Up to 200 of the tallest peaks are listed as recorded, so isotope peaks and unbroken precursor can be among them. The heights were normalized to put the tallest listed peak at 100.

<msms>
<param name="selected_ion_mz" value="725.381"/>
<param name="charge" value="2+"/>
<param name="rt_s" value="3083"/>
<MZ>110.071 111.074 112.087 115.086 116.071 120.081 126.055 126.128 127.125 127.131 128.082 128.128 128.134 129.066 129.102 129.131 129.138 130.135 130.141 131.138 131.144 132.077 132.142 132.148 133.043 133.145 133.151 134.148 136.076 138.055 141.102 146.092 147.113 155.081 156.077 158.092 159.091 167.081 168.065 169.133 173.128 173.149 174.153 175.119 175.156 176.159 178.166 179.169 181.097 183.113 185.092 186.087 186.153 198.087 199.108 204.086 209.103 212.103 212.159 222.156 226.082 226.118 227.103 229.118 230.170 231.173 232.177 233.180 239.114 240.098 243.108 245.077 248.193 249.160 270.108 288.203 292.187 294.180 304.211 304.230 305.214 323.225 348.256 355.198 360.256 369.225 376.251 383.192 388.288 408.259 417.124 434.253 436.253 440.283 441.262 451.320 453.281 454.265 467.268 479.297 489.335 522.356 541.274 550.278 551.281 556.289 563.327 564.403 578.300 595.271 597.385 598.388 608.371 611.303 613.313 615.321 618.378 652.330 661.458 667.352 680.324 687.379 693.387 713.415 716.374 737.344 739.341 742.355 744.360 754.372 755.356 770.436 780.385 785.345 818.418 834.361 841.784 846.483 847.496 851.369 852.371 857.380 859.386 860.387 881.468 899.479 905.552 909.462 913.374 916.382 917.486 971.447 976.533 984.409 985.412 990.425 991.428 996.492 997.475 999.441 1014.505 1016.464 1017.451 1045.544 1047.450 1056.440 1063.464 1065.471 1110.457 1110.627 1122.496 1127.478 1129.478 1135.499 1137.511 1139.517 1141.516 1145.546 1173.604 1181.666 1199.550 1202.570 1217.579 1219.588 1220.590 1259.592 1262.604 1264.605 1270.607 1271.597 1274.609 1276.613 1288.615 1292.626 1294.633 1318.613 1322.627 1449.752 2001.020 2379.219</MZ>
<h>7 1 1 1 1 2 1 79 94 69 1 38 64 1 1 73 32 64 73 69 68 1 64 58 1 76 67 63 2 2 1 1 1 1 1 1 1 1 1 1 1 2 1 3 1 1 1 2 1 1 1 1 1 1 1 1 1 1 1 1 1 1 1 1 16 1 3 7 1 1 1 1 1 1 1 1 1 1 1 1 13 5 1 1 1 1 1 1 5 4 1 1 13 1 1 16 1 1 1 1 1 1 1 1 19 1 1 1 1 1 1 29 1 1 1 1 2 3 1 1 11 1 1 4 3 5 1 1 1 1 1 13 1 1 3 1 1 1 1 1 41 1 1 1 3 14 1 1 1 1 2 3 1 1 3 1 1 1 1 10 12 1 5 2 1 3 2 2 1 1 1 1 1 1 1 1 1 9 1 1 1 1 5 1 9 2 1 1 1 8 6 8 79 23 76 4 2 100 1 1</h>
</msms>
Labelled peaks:
y1 451.32
y2 598.39
y3 713.42
y4 770.44
y5 899.48
y6 1014.51
b1 436.25
b2 551.28
b3 680.32
b4 737.34
b5 852.37
b6 999.44
y5-18 881.47
y6-18 996.49
y6-17 997.48
b5-18 834.36
a1 408.26
a3 652.33
a6 971.45
precursor-18(2+) 716.37
precursor 1449.75
int(DEGN(deam)) 417.12
F immonium 120.08
whole tag 305.21
reporter 126.13
reporter 127.13
reporter 127.13
reporter 128.13
reporter 128.13
reporter 129.13
reporter 129.14
reporter 130.14
reporter 130.14
reporter 131.14
reporter 131.14
reporter 132.14
reporter 132.15
reporter 133.15
reporter 133.15
reporter 134.15
Top candidate: (tmtpro)-MDEGN(deam)FK(tmtpro) (99%)
Calculated mass: 1448.7467 Da | Matched intensity: 78% | Bond coverage: 6 of 6 | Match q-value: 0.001 | Protein: Neural cell adhesion molecule 1 (Ncam1, A0A8I6ACD2) | Residues: 1027-1033 | Organism: Rattus norvegicus

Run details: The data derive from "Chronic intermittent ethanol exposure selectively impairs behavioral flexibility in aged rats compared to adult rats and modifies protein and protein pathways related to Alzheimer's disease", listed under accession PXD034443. The biological source of the sample is Rattus norvegicus. Recorded for this sample: material: hippocampus; time: young adult (8 weeks old at start); tmt mix: ethanol gavage and water gavage rats; fraction: 18. Proteins were proteolysed with trypsin. Note that the instrument was Q Exactive HF.